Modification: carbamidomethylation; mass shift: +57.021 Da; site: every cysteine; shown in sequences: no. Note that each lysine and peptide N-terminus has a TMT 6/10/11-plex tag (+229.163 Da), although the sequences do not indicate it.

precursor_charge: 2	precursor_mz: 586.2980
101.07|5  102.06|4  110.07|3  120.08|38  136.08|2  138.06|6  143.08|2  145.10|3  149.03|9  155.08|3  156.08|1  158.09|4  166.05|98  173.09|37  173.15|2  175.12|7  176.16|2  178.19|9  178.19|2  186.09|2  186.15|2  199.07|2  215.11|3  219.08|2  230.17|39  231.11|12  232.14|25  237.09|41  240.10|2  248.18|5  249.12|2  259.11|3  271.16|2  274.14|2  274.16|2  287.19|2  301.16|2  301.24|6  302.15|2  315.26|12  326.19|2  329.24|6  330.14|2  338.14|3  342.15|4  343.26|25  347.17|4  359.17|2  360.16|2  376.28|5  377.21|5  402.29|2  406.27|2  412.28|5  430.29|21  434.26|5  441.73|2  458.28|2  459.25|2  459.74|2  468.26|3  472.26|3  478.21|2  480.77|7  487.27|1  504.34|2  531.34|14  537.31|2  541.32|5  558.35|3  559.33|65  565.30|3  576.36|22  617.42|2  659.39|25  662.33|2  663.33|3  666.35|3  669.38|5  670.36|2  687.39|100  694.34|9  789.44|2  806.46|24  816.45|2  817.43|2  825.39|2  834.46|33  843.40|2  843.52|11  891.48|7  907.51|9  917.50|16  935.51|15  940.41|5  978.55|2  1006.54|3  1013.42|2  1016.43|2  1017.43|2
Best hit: ISEQFTAM(ox) (99%)
Modifications: oxidation on M8
Elemental formula: C48[13C]4H83N10[15N]O17S
Monoisotopic mass: 1170.5794 Da
Precursor mass error: +1.8 ppm
Matched intensity: 72%
Bonds covered: 7 of 7
Order taken from the database: none
Identified fragments:
166.05 y1+
237.09 y2+
338.14 y3+
343.26 b1+
430.29 b2+
559.33 b3+
687.39 b4+
834.46 b5+
935.51 b6+
1006.54 b7+
173.09 y2-CH4SO+
219.08 y2-H2O+
274.14 y3-CH4SO+
412.28 b2-H2O+
541.32 b3-H2O+
669.38 b4-H2O+
670.36 b4-NH3+
816.45 b5-H2O+
817.43 b5-NH3+
917.50 b6-H2O+
315.26 a1+
402.29 a2+
531.34 a3+
659.39 a4+
806.46 a5+
907.51 a6+
978.55 a7+
231.11 internal FT-H2O
249.12 internal FT
101.07 imm. Q
102.06 imm. E
120.08 imm. F
230.17 intact tag

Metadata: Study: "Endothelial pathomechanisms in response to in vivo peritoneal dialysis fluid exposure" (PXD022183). The sample was taken from Homo sapiens. Peptides were produced with trypsin as the protease. MS/MS on Q Exactive, fragmentation by HCD.